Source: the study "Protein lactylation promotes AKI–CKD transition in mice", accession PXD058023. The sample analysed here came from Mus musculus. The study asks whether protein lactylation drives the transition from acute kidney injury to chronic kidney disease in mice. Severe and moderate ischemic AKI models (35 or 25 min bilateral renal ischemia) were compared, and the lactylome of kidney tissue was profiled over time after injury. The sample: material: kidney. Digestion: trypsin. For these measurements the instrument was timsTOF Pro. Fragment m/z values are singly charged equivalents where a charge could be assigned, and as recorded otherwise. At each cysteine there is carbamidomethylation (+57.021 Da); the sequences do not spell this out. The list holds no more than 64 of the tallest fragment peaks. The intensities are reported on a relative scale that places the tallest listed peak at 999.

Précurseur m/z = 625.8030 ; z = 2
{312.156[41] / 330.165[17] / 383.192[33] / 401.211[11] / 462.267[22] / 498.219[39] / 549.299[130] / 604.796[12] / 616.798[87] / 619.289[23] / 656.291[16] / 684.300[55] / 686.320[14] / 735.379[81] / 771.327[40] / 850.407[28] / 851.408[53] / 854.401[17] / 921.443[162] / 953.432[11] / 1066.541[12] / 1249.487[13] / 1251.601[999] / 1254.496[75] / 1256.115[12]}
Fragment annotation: y(4) at 462.267, y(5) at 549.299, y(6) at 735.379, y(7) at 850.407, y(8) at 921.443, b(2) at 330.165, b(2)-H2O at 312.156, b(3)-H2O at 383.192, b(4)-H2O at 498.219, b(5)-H2O at 684.300, b(6)-H2O at 771.327, prec-H2O^2 at 616.798
Candidate peptides:
  EK(lac)ADWSSLSR - fairly confident
Modifications: lactylation on K2 | Chemical formula: C53H83N15O20 | Calculated mass: 1249.5939 Da | Precursor mass error: -1.9 ppm | Explained intensity: 37% | Bond coverage: 5 of 9 | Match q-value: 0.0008 | Protein: Cytochrome c oxidase subunit 4 isoform 1, mitochondrial (Cox4i1, P19783) | Species: Mus musculus | Order not shown by the fragments: E1-K2, S7-R10